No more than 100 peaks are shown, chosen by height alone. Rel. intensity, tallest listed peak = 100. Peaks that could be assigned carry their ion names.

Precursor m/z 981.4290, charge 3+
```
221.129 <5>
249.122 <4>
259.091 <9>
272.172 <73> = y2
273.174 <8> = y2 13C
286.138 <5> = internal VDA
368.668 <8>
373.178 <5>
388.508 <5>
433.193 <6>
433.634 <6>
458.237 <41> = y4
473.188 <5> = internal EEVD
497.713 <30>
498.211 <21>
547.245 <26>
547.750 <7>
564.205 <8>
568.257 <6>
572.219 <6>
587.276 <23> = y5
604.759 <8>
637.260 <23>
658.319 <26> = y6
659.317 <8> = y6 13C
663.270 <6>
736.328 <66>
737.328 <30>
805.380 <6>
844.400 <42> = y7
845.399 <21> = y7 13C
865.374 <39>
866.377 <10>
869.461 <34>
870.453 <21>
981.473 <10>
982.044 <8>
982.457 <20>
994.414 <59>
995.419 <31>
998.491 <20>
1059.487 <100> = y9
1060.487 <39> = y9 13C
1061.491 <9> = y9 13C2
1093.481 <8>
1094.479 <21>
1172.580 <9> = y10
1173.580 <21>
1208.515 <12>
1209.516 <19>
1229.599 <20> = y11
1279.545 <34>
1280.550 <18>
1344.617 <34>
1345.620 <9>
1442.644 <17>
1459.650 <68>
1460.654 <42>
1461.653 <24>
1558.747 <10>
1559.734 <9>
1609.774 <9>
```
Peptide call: (ac)-M(ox)YENFVEEVDAVDNGISQWAEGEPR [90%]
Mods: acetylation on the N-terminus and oxidation on M1 | Formula: C127H184N32O47S | Calculated monoisotopic mass: 2941.2712 Da | Precursor mass error: -2.1 ppm | From protein: MYG1 exonuclease (MYG1, Q9HB07) | Neutral mass: 2941.265 Da | Residues the ladder does not order: M1-N14, S17-Q18, G22-E23, P24-R25

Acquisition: Taxon: Homo sapiens. Sample conditions: run type: fraction series; strain: MHCC97H; material: cells; health: hepatocellular carcinoma; method: Q Exactive, data-dependent LC-MS/MS; fraction: fraction 22. The fragments were produced by HCD.